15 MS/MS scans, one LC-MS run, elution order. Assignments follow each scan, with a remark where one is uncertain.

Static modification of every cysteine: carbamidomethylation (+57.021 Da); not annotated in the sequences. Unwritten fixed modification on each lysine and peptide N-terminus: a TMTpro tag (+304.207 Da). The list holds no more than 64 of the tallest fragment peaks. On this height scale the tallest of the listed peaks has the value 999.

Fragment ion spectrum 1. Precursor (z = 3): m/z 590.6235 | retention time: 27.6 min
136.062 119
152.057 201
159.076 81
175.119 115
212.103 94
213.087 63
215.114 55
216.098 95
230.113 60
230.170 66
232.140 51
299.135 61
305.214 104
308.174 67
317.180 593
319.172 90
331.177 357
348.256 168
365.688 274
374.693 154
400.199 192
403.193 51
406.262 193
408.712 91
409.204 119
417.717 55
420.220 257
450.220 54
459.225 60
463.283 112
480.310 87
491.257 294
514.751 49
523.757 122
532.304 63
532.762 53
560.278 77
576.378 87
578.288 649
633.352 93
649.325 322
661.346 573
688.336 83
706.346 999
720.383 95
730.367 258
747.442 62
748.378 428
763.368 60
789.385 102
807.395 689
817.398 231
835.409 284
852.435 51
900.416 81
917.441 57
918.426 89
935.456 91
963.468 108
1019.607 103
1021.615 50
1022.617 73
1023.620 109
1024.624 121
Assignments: y1 175.119, y2 232.140, y3 319.172, y4 420.220, y5 491.257, y6 578.288, y7 649.325, y8 706.346, y9 807.395, y10 935.456, b1 406.262, b2 463.283, b3 532.304, b4 661.346, b5 748.378, b6 835.409, b7 963.468, y2-NH3 215.114, y4-NH3 403.193, y6-H2O 560.278, y8-H2O 688.336, y9-H2O 789.385, y10-H2O 917.441, y10-NH3 918.426, y10-H2O++ 459.225, b5-H2O 730.367, b6-H2O 817.398, a4 633.352, a5 720.383, TG internal 159.076, QT-H2O internal 212.103, SQ internal 216.098, QT internal 230.113, intact tag 305.214
Shortlist:
* TGS(-h2o)ESSQTGASATSGR [0.80]
* TGSE(-h2o)SSQTGASATSGR [0.05]
These differ only in where the modification sits.
Organism: Mus musculus | Measured neutral mass: 1768.849 Da

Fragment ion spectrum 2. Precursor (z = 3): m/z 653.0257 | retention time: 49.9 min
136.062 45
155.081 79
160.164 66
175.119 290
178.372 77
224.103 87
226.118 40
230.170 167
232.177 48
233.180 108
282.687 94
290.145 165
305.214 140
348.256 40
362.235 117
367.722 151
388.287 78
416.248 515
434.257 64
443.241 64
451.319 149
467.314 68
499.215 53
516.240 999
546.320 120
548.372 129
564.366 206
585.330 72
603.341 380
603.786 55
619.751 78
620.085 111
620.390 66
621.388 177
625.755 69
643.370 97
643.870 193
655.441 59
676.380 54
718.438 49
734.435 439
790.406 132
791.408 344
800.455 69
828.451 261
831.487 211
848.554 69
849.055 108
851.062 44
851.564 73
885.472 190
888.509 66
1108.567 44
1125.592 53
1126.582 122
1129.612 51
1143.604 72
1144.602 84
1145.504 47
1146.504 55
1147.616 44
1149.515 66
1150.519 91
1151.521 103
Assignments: y1 451.319, y2 564.366, y2++ 282.687, y3 621.388, y4 734.435, y4++ 367.722, y5 831.487, y5++ 416.248, y6 888.509, y9 1129.612, b1 362.235, b3 546.320, b4 603.341, b6 828.451, b7 885.472, b10 1126.582, b4-H2O 585.330, b10-H2O 1108.567, a6 800.455, intact tag 305.214
Shortlist:
* GPSGPQGPSGPP(ox)GP(ox)K [0.90]
Mods: oxidation on P12 and oxidation on P14 | Share of listed intensity explained: 42% | Organism: Mus musculus | Measured neutral mass: 1956.055 Da | Order not shown by the fragments: P2-S3, P5-Q6, P8-S9

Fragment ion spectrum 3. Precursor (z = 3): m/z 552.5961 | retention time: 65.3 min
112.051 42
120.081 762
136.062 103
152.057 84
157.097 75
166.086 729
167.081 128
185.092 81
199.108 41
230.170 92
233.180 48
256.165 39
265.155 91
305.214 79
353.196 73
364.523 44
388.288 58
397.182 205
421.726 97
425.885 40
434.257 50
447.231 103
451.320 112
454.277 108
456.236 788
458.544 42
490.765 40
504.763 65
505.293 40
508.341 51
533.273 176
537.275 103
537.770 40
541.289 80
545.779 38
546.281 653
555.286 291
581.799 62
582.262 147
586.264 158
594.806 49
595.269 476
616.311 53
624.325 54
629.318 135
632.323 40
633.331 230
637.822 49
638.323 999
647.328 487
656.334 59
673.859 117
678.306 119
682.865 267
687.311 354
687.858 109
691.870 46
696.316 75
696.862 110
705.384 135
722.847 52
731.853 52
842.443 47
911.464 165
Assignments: y1 166.086, y2 265.155, b1 434.257, b3 705.384, b3++ 353.196, b4 842.443, b4++ 421.726, b9++ 696.316, b5-H3PO4 911.464, b5-H3PO4++ 456.236, b6-H3PO4++ 504.763, b7-H3PO4++ 555.286, b7-H2O++ 595.269, b9-H2O++ 687.311, b10-H3PO4++ 696.862, PS-CO internal 157.097, PS-H2O internal 167.081, PS internal 185.092, PT internal 199.108, imm. F 120.081, intact tag 305.214
Shortlist:
* ERDHS(ph)PTPSVF [0.95]
Mods: phosphorylation on S5 | Share of listed intensity explained: 46% | Organism: Mus musculus | Measured neutral mass: 1654.766 Da | Order not shown by the fragments: R2-D3, S5-S9

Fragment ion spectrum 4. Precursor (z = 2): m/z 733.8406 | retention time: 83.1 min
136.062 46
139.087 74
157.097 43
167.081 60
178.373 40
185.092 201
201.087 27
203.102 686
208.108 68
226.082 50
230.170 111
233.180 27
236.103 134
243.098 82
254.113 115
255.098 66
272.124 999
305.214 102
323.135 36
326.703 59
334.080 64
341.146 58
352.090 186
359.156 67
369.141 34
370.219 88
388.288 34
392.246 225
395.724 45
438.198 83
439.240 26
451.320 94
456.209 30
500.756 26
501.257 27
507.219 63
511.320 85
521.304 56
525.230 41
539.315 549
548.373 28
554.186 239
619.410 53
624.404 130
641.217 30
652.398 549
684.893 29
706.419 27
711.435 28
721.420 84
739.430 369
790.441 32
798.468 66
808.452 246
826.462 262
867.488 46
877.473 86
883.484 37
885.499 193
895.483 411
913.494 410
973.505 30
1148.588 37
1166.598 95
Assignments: y2 203.102, y5 554.186, y6 641.217, b1 392.246, b2 539.315, b3 652.398, b4 739.430, b5 826.462, b6 913.494, y2-H2O 185.092, y3-H3PO4 272.124, y3-H2O 352.090, y4-H3PO4 359.156, y5-H3PO4 456.209, b2-H2O 521.304, b4-H2O 721.420, b5-H2O 808.452, b6-H2O 895.483, b9-H3PO4 1166.598, a2 511.320, a3 624.404, a4 711.435, a5 798.468, a6 885.499, intact tag 305.214
Shortlist:
* SFISSSPSS(ph)PS [0.98]
Mods: phosphorylation on S9 | Share of listed intensity explained: 75% | Organism: Mus musculus | Measured neutral mass: 1465.667 Da | Order not shown by the fragments: P7-S9, P10-S11

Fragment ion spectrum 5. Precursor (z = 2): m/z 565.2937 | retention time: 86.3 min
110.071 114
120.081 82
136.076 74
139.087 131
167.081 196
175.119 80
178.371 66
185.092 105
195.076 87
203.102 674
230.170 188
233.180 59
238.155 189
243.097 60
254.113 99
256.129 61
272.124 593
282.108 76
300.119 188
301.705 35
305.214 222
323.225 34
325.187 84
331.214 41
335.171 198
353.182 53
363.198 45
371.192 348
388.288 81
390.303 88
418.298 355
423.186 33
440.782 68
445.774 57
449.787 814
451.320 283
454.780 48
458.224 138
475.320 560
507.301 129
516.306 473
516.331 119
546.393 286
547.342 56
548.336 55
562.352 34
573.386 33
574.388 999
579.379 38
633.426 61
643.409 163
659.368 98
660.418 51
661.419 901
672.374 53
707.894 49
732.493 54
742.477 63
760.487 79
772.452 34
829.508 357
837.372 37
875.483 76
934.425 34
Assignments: y2 203.102, b1 418.298, b2 475.320, b3 574.388, b4 661.419, b5 760.487, y2-H2O 185.092, y3-H3PO4 272.124, y4-H3PO4 371.192, y5-H3PO4 458.224, b4-H2O 643.409, b5-H2O 742.477, b6-H3PO4 829.508, a1 390.303, a3 546.393, a4 633.426, a5 732.493, prec-H3PO4++ 516.306, intact tag 305.214
Shortlist:
* LGVSVS(ph)PS [0.99]
Mods: phosphorylation on S6 | Share of listed intensity explained: 59% | Organism: Mus musculus | Measured neutral mass: 1128.573 Da | Order not shown by the fragments: P7-S8

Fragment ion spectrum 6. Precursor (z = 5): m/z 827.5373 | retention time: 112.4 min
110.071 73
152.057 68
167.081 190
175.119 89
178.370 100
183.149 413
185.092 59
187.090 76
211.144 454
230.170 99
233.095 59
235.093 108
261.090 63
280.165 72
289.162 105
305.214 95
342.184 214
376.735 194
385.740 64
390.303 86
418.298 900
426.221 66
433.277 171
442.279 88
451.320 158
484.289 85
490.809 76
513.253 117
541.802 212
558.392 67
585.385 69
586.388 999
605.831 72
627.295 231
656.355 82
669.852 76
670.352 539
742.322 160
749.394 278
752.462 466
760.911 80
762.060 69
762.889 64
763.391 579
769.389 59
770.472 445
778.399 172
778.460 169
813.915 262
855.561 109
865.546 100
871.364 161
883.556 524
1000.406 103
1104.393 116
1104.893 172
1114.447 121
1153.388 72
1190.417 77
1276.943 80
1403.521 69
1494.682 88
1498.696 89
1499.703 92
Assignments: y1 175.119, y2 289.162, y3 426.221, y4 513.253, y5 627.295, y6 742.322, y7 871.364, y8 1000.406, y9 1114.447, y11 1403.521, y18++ 1153.388, b1 418.298, b3 586.388, b5 770.472, b6 883.556, y18-H3PO4++ 1104.393, y20-H3PO4++ 1190.417, b5-H2O 752.462, b6-H2O 865.546, a1 390.303, a3 558.392, a6 855.561, PS-H2O internal 167.081, LP-CO internal 183.149, PS internal 185.092, LP internal 211.144, ME-CO internal 233.095, ME internal 261.090, PLM internal 342.184, imm. H 110.071, intact tag 305.214, y18-H3PO4++ iso1 1104.893
Shortlist:
* LPAPSLPLMMEGNGN(deam)GHEHCS(ph)DCENEEDNSHNR selected as M+1 [0.75]
* LPAPSLPLMMEGN(deam)GNGHEHCS(ph)DCENEEDNSHNR selected as M+1 [0.10]
Organism: Mus musculus | Measured neutral mass: 4132.650 Da (M+1 peak)

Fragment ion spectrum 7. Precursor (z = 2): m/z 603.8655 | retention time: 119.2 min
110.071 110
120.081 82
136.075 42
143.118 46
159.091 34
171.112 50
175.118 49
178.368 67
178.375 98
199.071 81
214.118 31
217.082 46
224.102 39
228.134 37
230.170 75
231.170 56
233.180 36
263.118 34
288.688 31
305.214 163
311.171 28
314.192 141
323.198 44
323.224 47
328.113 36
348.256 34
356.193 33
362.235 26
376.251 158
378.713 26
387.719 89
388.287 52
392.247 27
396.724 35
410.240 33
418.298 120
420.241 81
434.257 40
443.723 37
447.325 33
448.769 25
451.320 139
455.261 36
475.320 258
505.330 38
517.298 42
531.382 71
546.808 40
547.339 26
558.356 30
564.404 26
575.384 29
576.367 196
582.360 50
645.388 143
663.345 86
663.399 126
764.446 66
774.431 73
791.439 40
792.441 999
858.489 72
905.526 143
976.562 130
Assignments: y2 231.170, b1 376.251, b2 475.320, b3 576.367, b4 663.399, b5 792.441, b6 905.526, b7 976.562, b3-H2O 558.356, b4-H2O 645.388, b5-H2O 774.431, a1 348.256, a2 447.325, a5 764.446, AV-CO internal 143.118, AV internal 171.112, SE-H2O internal 199.071, SE internal 217.082, intact tag 305.214
Shortlist:
* AVTSEIAVL [0.99]
Mods: only the fixed ones | Share of listed intensity explained: 54% | Organism: Mus musculus | Measured neutral mass: 1205.716 Da | Order not shown by the fragments: V8-L9

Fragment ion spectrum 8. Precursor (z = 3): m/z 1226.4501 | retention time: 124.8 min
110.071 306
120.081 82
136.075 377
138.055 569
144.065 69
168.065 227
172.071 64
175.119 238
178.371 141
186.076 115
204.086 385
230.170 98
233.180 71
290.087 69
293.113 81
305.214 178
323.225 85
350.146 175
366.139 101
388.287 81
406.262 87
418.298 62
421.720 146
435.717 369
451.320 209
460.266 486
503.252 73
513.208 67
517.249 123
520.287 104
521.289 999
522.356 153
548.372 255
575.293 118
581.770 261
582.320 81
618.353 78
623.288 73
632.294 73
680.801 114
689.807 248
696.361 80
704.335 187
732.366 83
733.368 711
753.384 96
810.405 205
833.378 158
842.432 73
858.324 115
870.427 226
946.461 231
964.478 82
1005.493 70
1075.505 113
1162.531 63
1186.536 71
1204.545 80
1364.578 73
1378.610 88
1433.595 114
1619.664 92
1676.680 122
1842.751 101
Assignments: y1 175.119, y3 460.266, y4 575.293, y5 704.335, y6 833.378, y7 946.461, y8 1075.505, y9 1204.545, y10 1364.578, b1 406.262, b2 521.289, b4 733.368, b5 870.427, b5++ 435.717, b6++ 517.249, b7 1162.531, b7++ 581.770, b8++ 632.294, b9 1378.610, b9++ 689.807, y9-H2O 1186.536, y11-H3PO4 1433.595, y13-H3PO4 1619.664, y14-H3PO4 1676.680, b8-H2O++ 623.288, b9-H2O++ 680.801, a5 842.432, YE internal 293.113, PDH internal 350.146, PDHY internal 513.208, imm. H 110.071, imm. Y 136.075, intact tag 305.214
Shortlist:
* TDPDHYETDY(ph)TT(ph)GGES(ph)CEELEEDWVR [0.35]
* TDPDHYETDY(ph)T(ph)TGGES(ph)CEELEEDWVR [0.30]
* TDPDHYETDYT(ph)T(ph)GGES(ph)CEELEEDWVR [0.30]
These differ only in where the modification sits.
Organism: Mus musculus | Measured neutral mass: 3676.328 Da

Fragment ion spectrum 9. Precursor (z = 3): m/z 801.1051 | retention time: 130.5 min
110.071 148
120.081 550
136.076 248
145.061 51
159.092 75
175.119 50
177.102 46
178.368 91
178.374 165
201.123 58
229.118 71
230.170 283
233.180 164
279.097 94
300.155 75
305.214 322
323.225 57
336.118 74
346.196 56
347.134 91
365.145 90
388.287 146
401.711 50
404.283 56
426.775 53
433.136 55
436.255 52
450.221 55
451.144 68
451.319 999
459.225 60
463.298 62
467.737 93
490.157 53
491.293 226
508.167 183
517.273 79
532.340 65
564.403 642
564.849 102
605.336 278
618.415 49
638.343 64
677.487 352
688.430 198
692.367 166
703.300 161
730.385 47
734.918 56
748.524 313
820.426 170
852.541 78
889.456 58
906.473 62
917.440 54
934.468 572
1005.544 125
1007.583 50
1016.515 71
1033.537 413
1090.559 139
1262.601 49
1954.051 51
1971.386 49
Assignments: y1 451.319, y2 564.403, y3 677.487, y4 748.524, b1 491.293, b2 605.336, b3 692.367, b4 820.426, b5 934.468, b6 1033.537, b7 1090.559, b9 1262.601, b5-NH3 917.440, b6-NH3 1016.515, a1 463.298, a5 906.473, a6 1005.544, DI-CO internal 201.123, DI internal 229.118, YD internal 279.097, DIA internal 300.155, N(deam)GY internal 336.118, N(deam)GYD internal 451.144, imm. Y 136.076, imm. W 159.092, intact tag 305.214
Shortlist:
* WNSQNVGN(deam)GYDIALIK [0.90]
Mods: deamidation on N8 | Share of listed intensity explained: 60% | Organism: Mus musculus | Measured neutral mass: 2400.293 Da | Order not shown by the fragments: N8-G9, Y10-I12

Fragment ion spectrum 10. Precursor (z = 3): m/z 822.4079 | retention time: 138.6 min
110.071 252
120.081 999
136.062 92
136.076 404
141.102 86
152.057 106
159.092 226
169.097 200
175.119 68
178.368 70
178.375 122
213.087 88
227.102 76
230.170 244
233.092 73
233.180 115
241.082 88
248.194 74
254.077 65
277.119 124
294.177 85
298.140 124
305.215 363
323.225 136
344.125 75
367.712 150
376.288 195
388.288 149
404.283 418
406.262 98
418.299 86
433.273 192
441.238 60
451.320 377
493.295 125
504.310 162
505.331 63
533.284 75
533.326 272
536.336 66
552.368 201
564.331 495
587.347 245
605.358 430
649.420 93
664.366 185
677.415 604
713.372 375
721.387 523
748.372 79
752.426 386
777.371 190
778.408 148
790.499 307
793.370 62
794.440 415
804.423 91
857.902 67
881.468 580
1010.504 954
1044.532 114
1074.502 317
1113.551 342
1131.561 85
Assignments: y5 533.284, y7 777.371, y10 1074.502, b1 433.273, b2 504.310, b3 605.358, b4 752.426, b5 881.468, b6 1044.532, b7 1131.561, y7-CH4SO 713.372, y10-CH4SO 1010.504, b3-H2O 587.347, b7-H2O 1113.551, PAE internal 298.140, imm. F 120.081, imm. Y 136.076, intact tag 305.215
Shortlist:
* QATFEYSFIPAEPM(ox)GGRPF [0.75]
* QATFEYSFIPAEP(ox)MGGRPF [0.20]
These differ only in where the modification sits.
Organism: Mus musculus | Measured neutral mass: 2464.202 Da

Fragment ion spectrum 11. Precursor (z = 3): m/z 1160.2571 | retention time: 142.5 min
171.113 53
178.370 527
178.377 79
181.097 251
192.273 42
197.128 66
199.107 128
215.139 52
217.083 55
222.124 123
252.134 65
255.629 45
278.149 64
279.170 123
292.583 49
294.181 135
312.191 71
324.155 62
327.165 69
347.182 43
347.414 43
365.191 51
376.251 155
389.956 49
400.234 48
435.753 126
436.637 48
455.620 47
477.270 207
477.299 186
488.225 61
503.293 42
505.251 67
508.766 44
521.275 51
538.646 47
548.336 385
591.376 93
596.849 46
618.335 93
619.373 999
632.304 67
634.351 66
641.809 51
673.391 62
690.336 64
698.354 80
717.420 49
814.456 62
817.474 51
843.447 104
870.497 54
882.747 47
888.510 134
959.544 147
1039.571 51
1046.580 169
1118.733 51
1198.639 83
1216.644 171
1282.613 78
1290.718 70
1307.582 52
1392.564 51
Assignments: y2 279.170, y4 477.270, y6 673.391, y12 1290.718, b1 376.251, b2 477.299, b3 548.336, b4 619.373, b6 817.474, b7 888.510, b8 959.544, b9 1046.580, b7-H2O 870.497, b11-H3PO4 1216.644, a4 591.376, PT-CO internal 171.113, PT-H2O internal 181.097, PV internal 197.128, PT internal 199.107, TL internal 215.139, PVP internal 294.181, PTL internal 312.191, PPE internal 324.155, TPQ internal 327.165, HNL internal 365.191, PGVHN internal 505.251, PGVHNL internal 618.335
Shortlist:
* ATAAPTAASST(ph)PPPEGATPQPGVHNLPVPTLF [0.50]
* ATAAPTAASS(ph)TPPPEGATPQPGVHNLPVPTLF [0.25]
* ATAAPTAASSTPPPEGAT(ph)PQPGVHNLPVPTLF [0.15]
These differ only in where the modification sits.
Organism: Mus musculus | Measured neutral mass: 3477.749 Da

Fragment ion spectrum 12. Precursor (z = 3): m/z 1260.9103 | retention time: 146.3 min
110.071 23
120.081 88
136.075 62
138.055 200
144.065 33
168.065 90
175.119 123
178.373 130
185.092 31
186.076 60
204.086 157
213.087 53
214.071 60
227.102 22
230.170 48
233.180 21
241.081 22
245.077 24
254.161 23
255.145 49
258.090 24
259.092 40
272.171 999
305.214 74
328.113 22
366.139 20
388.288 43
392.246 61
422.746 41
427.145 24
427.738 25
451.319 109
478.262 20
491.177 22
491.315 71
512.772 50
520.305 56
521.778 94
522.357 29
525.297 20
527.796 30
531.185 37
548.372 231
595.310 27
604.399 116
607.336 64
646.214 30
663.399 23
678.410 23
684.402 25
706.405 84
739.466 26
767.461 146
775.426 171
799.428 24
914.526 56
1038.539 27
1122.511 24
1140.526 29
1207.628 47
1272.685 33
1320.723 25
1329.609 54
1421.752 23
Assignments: y1 175.119, y2 272.171, y6 684.402, y7 799.428, y12 1329.609, b1 392.246, b2 520.305, b3 607.336, b4 706.405, y2-H2O 254.161, y2-NH3 255.145, b5-H3PO4 775.426, b8-H2O 1140.526, b9-H3PO4 1207.628, b11-H3PO4 1421.752, a4 678.410, SP internal 185.092, DP internal 213.087, EE-H2O internal 241.081, PC internal 258.090, EE internal 259.092, PCSAD internal 531.185, PCSADD internal 646.214, imm. F 120.081, intact tag 305.214
Shortlist:
* SQSVS(ph)PTSFLTISNEGSEESPCSADDLLADPR [0.85]
Mods: phosphorylation on S5 | Share of listed intensity explained: 50% | Organism: Mus musculus | Measured neutral mass: 3779.709 Da | Order not shown by the fragments: S5-S20, P21-D25, L27-D30

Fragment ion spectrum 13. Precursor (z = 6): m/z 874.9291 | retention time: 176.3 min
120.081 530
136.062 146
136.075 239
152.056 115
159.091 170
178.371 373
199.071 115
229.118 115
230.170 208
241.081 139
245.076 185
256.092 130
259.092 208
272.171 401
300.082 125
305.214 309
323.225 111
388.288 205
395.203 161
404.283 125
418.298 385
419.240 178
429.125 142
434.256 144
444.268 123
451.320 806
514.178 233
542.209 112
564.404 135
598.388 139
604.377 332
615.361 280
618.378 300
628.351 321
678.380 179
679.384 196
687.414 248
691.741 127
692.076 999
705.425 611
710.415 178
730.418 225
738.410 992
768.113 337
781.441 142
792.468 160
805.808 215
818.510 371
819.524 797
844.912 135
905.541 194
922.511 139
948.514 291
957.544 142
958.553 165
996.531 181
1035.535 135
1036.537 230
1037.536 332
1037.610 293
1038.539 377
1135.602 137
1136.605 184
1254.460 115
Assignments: y1 451.320, y2 564.404, y5 819.524, y13++ 1037.610, y13+++ 692.076, y14+++ 730.418, y15+++ 768.113, y16+++ 805.808, b1 418.298, b2 604.377, b3 705.425, b4 818.510, b5 905.541, b3-H2O 687.414, imm. W 159.091, intact tag 305.214
Shortlist:
* LWTLSANDMEDDS(ph)VDLIDS(ph)DELLDPEDLKRPDPASLK selected as M+1 [0.50]
* LWTLS(ph)ANDMEDDS(ph)VDLIDSDELLDPEDLKRPDPASLK selected as M+1 [0.20]
* LWTLS(ph)ANDMEDDSVDLIDS(ph)DELLDPEDLKRPDPASLK selected as M+1 [0.15]
These differ only in where the modification sits.
Organism: Mus musculus | Measured neutral mass: 5243.531 Da (M+1 peak)

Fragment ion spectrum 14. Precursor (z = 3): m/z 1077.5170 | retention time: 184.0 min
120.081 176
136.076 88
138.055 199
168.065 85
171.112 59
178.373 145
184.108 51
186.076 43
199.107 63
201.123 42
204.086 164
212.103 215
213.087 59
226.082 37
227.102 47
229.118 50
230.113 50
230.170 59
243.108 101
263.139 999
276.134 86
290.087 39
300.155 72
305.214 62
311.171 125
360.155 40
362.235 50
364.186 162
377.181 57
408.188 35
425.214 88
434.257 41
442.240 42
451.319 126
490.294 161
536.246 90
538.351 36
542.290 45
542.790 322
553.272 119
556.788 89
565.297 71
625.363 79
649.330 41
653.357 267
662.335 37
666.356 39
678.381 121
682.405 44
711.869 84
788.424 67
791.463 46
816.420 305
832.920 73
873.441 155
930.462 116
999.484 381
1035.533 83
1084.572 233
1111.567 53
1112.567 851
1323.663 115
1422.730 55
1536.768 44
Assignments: y2 263.139, y3 364.186, b1 362.235, b2 490.294, b3 653.357, b4 816.420, b5 873.441, b6 930.462, b7-H3PO4 999.484, b8-H3PO4 1112.567, b10-H3PO4 1323.663, b11-H3PO4 1422.730, b12-H3PO4 1536.768, a3 625.363, a4 788.424, IG internal 171.112, PN-CO internal 184.108, TP internal 199.107, DL-CO internal 201.123, PN internal 212.103, DL internal 229.118, QT internal 230.113, NQ internal 243.108, FQ internal 276.134, DLA internal 300.155, PNV internal 311.171, FQT internal 377.181, PNVN internal 425.214, PNVNQ internal 553.272, PNVNQI internal 666.356, imm. F 120.081, imm. Y 136.076, intact tag 305.214
Shortlist:
* GQYYGGS(ph)LPNVNQIGSSSVDLAFQTPF [0.99]
Mods: phosphorylation on S7 | Share of listed intensity explained: 67% | Organism: Mus musculus | Measured neutral mass: 3229.529 Da | Order not shown by the fragments: S7-Q24, P26-F27

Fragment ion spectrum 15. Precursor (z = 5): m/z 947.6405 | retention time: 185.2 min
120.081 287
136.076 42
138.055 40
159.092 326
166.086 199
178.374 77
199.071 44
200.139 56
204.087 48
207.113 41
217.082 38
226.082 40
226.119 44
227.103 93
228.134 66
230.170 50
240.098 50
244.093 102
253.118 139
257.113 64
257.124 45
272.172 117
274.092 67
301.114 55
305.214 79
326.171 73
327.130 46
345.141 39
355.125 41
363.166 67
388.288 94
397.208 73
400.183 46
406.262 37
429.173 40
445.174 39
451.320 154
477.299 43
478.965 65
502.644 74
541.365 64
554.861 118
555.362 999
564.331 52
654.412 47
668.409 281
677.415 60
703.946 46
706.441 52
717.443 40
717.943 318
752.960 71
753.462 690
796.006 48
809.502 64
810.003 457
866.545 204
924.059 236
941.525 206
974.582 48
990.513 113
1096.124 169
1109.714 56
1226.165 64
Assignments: y1 166.086, y2 253.118, b1 406.262, b2 477.299, b3 564.331, b4 677.415, b5 1109.714, b5++ 555.362, b7++ 668.409, b8++ 717.943, b9++ 753.462, b10++ 810.003, b11++ 866.545, b12++ 924.059, b13++ 974.582, b15++ 1096.124, b17++ 1226.165, y3-H2O 363.166, DT-H2O internal 199.071, NL-CO internal 200.139, DT internal 217.082, PE internal 227.103, NL internal 228.134, QD internal 244.093, QQ internal 257.124, GDQ internal 301.114, PEV internal 326.171, DTQ-H2O internal 327.130, DTQ internal 345.141, PEVA internal 397.208, NLGD internal 400.183, GDQQ internal 429.173, imm. F 120.081, imm. W 159.092, intact tag 305.214
Shortlist:
* TASIKPEVALLDTQDMENMS(ph)DDDGWEFVNLGDQQSF [0.85]
Mods: phosphorylation on S20 | Share of listed intensity explained: 74% | Organism: Mus musculus | Measured neutral mass: 4733.166 Da | Order not shown by the fragments: P6-E7, Q14-D15, M16-E17, N18-Q34

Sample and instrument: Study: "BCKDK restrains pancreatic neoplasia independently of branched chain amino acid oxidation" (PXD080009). The sample was sourced from Mus musculus. Pancreas ground under liquid nitrogen, lysed with SDC, S-trap tryptic digestion, TMTpro 16-plex labelling, Fe-NTA phosphopeptide enrichment, nanoLC Orbitrap Fusion Lumos with FAIMS, DDA hrMS2. Sample details: material: pancreas tissue; extract: phosphopeptide enrichment (Fe-NTA). Digested with trypsin. For these measurements the instrument was Orbitrap Fusion Lumos and fragmentation was done by HCD.